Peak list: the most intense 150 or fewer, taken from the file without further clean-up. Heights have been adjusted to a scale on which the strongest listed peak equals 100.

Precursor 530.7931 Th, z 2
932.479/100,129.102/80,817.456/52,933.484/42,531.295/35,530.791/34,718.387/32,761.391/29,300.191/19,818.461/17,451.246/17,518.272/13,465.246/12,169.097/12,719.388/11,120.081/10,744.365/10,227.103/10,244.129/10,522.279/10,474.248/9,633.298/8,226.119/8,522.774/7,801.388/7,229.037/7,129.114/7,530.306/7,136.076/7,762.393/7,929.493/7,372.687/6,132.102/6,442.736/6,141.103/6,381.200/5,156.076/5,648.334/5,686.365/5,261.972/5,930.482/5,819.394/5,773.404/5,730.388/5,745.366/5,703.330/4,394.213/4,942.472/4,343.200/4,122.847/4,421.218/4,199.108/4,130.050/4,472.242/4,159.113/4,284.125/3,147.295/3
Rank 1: KDVFRDPAL
Conf.: 99%
Precursor error: +0.3 ppm
Explained intensity: 69%
Backbone bonds with an ion: 5 of 8
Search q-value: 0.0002
Source protein: Large ribosomal subunit protein eL27 (RPL27, P61353)
Residues: 98-106
Protein's organism: Homo sapiens
Peak annotations:
m/z 132.102: y1
m/z 300.191: y3
m/z 718.387: y6
m/z 817.456: y7
m/z 932.479: y8
m/z 244.129: b2
m/z 343.200: b3
m/z 761.391: b6
m/z 381.200: b6(2+)
m/z 929.493: b8
m/z 465.246: b8(2+)
m/z 226.119: b2-H2O
m/z 227.103: b2-NH3
m/z 744.365: b6-NH3
m/z 372.687: b6-NH3(2+)
m/z 421.218: b7-NH3(2+)
m/z 522.279: precursor-NH3(2+)
m/z 530.791: precursor(2+)
m/z 141.103: int(PA-CO)
m/z 169.097: int(PA)
m/z 284.125: int(DPA)
m/z 518.272: int(DVFR)
m/z 120.081: Imm-F
m/z 129.114: Imm-R
m/z 531.295: precursor(2+) isotope
m/z 719.388: y6 isotope
m/z 745.366: b6-NH3 isotope
m/z 762.393: b6 isotope
m/z 818.461: y7 isotope
m/z 933.484: y8 isotope

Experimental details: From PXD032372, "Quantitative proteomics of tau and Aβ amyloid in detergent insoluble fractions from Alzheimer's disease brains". The biological source of the sample is Homo sapiens. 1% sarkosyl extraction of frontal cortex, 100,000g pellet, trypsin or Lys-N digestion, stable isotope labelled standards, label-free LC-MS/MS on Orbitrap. Sample conditions: material: frontal cortex; clinical group: Alzheimer's disease. Cleaved with Lys-N. MS instrument: Orbitrap Eclipse | fragmentation: HCD.